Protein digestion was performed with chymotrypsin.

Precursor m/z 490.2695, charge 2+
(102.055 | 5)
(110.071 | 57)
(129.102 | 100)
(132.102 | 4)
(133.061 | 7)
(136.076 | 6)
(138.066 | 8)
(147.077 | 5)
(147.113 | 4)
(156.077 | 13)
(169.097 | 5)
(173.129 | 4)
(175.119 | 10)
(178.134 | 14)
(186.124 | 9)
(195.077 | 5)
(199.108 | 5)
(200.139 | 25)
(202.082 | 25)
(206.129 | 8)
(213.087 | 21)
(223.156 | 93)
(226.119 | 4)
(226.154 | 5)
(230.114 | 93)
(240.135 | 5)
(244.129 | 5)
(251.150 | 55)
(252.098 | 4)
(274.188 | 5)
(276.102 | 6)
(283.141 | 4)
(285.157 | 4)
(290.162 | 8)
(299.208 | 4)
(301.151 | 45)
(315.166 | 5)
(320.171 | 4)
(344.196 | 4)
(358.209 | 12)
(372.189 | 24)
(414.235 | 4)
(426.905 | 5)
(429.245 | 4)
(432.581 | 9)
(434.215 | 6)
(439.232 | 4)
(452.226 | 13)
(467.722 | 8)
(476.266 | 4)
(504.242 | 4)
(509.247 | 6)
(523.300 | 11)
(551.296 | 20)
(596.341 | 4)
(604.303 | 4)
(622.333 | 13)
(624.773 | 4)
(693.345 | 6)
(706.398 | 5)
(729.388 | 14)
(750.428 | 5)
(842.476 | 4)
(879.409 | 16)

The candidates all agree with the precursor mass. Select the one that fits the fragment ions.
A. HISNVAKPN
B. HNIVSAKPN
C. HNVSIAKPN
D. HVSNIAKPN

A. b and y ions matched to peaks: 11 for A, 8 for B, 8 for C and 8 for D.

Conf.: almost certain, 99%
Assignments: 133.061: y1, 230.114: y2, 358.209: y3, 429.245: y4, 729.388: y7, 842.476: y8, 251.150: b2, 452.226: b4, 551.296: b5, 622.333: b6, 750.428: b7, 213.087: y2-NH3, 320.171: b3-H2O, 434.215: b4-H2O, 223.156: a2, 523.300: a5, 200.139: internal AK, 202.082: internal SN, 226.154: internal KP, 283.141: internal SNV-H2O, 285.157: internal NVA, 299.208: internal VAK, 301.151: internal SNV, 315.166: internal ISN, 372.189: internal SNVA, 414.235: internal ISNV, 110.071: Imm-H